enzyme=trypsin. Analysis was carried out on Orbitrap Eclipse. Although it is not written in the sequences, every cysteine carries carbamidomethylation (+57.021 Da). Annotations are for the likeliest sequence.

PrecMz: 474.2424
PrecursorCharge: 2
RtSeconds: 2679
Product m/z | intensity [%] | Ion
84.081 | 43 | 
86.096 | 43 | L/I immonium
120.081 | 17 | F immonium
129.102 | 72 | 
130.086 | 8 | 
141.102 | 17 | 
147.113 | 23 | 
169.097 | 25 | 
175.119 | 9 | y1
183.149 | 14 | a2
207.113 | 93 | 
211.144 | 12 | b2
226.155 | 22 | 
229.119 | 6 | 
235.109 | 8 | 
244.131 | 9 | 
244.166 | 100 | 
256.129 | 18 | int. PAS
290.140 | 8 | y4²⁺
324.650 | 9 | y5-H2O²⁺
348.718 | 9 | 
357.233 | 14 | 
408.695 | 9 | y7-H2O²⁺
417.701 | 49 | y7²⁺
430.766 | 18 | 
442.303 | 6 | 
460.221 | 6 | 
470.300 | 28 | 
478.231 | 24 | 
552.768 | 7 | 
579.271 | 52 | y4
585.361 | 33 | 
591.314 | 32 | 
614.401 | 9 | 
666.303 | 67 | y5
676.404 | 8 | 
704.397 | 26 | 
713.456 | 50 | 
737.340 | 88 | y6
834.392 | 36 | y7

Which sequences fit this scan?
1. LPASPFCR (0.99)

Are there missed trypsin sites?
None.